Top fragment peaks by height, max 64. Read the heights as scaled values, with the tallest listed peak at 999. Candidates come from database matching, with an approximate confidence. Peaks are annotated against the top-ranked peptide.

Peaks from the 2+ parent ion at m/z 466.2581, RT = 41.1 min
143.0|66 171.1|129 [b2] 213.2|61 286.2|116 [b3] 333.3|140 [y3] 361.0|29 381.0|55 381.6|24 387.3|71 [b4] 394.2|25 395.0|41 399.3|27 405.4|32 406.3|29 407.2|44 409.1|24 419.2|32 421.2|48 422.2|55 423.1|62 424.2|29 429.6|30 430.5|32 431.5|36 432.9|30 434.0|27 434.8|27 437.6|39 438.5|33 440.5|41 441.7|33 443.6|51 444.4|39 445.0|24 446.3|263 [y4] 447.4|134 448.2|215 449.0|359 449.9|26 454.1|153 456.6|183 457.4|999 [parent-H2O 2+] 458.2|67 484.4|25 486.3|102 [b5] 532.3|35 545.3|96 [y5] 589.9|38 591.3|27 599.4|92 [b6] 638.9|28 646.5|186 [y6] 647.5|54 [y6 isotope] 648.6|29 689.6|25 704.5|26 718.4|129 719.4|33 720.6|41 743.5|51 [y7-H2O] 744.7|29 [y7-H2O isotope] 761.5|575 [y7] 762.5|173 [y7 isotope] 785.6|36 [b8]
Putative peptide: GLDTVIGEK
Assignment confidence: 99%
Modifications: none | Formula: C40H70N10O15 | Bond coverage: 6 of 8 | Order not fixed by the main ion series: G1-L2, G7-E8

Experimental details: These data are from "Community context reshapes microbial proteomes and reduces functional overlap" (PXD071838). Seven gut bacterial species were grown in YCFA medium with wheat straw fiber or fructose as single cultures, pairwise cultures and four-member consortia to test how community partners reshape each species' proteome. Cell pellets and culture supernatants were profiled by GeLC-MS/MS or fractionated shotgun proteomics. Proteins were proteolysed with trypsin. Fragmentation was done with CID. Fragment tolerance: 0.5 m/z.